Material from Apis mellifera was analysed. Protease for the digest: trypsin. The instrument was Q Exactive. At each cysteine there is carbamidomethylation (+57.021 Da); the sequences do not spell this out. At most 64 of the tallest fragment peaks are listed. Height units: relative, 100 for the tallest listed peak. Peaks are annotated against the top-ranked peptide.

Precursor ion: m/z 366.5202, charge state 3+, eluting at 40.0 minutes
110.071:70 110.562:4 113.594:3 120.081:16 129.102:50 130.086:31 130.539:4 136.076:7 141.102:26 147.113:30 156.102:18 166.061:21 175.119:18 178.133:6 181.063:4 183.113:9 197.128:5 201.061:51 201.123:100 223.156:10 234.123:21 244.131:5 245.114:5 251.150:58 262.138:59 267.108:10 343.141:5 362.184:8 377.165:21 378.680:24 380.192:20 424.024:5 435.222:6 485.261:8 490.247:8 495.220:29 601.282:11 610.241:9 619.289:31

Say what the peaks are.
147.113 y1
262.138 y2
377.165 y3
490.247 y4
619.289 y5
378.680 y6²⁺
435.222 y7²⁺
129.102 y1-H2O
130.086 y1-NH3
244.131 y2-H2O
245.114 y2-NH3
601.282 y5-H2O
201.123 a2
223.156 int(LH-CO)
251.150 int(LH)
267.108 int(HE)
380.192 int(LHE)
495.220 int(HELD)
110.071 imm(H)

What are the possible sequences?
- DILHELDDK - 99%

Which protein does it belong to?
Troponin C type IIIa (TpnCIIIa, A0A7M6W611), residues 110 to 118.

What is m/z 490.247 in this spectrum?
Identity of m/z 490.247: y4 - the last 4 residues (LDDK), charge 1+.

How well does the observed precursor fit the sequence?
Calculated m/z: 366.5206; error: -1.2 ppm.

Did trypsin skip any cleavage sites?
None.